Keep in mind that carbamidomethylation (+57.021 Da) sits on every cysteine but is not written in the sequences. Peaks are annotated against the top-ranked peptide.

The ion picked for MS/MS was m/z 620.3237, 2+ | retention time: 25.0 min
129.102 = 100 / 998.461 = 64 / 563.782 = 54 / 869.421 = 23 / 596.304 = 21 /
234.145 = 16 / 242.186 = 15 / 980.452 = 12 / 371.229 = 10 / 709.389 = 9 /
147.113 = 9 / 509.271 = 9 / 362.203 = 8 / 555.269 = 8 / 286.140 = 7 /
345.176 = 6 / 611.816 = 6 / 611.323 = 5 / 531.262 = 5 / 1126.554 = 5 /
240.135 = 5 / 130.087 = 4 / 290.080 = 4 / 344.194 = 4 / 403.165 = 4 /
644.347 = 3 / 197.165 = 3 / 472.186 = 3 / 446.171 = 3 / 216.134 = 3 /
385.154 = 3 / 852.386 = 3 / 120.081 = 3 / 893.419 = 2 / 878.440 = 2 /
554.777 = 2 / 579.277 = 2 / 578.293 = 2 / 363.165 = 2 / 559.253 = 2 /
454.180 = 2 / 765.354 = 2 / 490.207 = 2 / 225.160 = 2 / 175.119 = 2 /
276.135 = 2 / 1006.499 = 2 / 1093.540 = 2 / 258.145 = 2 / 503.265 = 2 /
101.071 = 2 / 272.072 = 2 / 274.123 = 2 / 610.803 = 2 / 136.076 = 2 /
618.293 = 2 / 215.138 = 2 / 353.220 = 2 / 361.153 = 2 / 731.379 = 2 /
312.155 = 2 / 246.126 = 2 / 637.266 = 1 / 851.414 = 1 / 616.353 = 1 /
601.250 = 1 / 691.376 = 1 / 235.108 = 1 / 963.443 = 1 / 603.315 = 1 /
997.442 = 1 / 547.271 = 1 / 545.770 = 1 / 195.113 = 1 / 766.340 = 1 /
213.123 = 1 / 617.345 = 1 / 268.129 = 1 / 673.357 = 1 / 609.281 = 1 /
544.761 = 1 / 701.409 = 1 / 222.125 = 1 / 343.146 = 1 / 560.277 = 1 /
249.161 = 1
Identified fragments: Imm-Q at 101.071, Imm-F at 120.081, y1-H2O at 129.102, y1-NH3 at 130.087, y1 at 147.113, y2-H2O at 216.134, b2-NH3 at 225.160, y2 at 234.145, internal SF at 235.108, internal KE-H2O at 240.135, b2 at 242.186, internal CI-CO at 246.126, internal KE at 258.145, internal EC-H2O at 272.072, internal CI at 274.123, internal FQ at 276.135, internal EC at 290.080, internal CIS-H2O at 343.146, y3-H2O at 344.194, y3-NH3 at 345.176, b3-H2O at 353.220, internal CIS at 361.153, y3 at 362.203, internal SFQ at 363.165, b3 at 371.229, internal ECI-H2O at 385.154, internal ECI at 403.165, a4 at 503.265, y4 at 509.271, b4 at 531.262, b9++ at 547.271, y9-H2O++ at 554.777, y9-NH3++ at 555.269, y9++ at 563.782, y5-H2O at 578.293, y5-NH3 at 579.277, y5 at 596.304, precursor-H2O++ at 611.323, precursor-NH3++ at 611.816, a5 at 616.353, b5 at 644.347, y6-H2O at 691.376, y6 at 709.389, b6 at 731.379, y7-H2O at 851.414, y7-NH3 at 852.386, y7 at 869.421, b7 at 878.440, y8-H2O at 980.452, y8 at 998.461, b8 at 1006.499, b9 at 1093.540, y9 at 1126.554
Putative peptide: IKECISFQSK
P(correct): 99%
Mods: only the fixed ones; Molecular formula: C54H90N14O17S; Precursor mass error: -0.0 ppm; Observed mass: 1238.633 Da

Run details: Sample details: run type: standard. The method of fragmentation was HCD. No biological sample was used; the peptides were synthesised.